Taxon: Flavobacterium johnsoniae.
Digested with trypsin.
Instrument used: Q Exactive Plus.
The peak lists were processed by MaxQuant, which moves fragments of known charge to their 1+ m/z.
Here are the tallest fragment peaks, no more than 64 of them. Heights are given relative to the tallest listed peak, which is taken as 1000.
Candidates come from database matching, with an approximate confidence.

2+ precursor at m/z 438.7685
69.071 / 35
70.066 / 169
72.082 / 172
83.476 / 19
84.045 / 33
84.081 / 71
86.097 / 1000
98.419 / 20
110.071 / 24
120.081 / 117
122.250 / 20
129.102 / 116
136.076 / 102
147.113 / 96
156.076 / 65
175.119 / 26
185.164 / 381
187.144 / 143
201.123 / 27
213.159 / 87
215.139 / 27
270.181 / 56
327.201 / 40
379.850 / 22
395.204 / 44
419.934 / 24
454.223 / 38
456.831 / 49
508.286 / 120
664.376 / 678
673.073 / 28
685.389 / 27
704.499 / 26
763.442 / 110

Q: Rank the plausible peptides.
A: IVGVLGYR [secure]

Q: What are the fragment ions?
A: 72.082 [imm. V]; 86.097 [imm. L/I]; 136.076 [imm. Y]; 175.119 [y1]; 185.164 [a2]; 213.159 [b2]; 270.181 [b3]; 327.201 [internal GVLG]; 395.204 [y3]; 508.286 [y4]; 664.376 [y6]; 763.442 [y7]

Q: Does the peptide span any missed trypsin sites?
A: Zero.

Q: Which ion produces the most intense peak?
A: The ion imm. L/I accounts for m/z 86.097: the immonium ion of leucine or isoleucine.

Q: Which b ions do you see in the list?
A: b2 and b3.